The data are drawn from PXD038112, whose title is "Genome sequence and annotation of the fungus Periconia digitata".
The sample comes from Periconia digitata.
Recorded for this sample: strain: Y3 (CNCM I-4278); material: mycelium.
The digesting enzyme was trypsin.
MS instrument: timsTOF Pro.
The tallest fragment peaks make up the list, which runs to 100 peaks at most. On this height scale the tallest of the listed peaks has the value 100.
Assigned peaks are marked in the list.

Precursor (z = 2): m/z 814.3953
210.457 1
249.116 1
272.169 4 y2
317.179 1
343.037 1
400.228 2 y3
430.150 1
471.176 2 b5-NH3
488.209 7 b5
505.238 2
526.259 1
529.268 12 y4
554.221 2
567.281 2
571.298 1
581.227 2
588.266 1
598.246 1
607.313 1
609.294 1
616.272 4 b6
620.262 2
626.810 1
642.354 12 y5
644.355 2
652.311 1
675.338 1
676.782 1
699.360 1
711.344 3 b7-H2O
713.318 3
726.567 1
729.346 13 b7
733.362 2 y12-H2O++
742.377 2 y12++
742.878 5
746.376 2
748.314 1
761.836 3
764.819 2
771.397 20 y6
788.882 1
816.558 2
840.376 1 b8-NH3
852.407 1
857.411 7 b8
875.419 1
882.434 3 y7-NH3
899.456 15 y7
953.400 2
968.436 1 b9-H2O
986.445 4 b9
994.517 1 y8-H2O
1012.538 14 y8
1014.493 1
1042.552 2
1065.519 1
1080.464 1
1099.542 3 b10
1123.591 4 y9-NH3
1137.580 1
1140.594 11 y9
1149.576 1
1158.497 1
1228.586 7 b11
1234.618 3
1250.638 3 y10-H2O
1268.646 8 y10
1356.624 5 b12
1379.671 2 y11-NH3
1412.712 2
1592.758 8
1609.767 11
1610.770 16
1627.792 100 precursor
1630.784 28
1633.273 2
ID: GSSQQQLQELEQPR 0.99
Chemical formula: C66H110N22O26
Share of listed intensity explained: 67%
From protein: t-SNARE coiled-coil homology domain-containing protein (PDIGIT_LOCUS11336, A0A9W4XNA1)
Protein positions: 154-167
Organism: Periconia digitata
Measured neutral mass: 1626.776 Da
Order not fixed by the main ion series: G1-S2, S3-Q4, P13-R14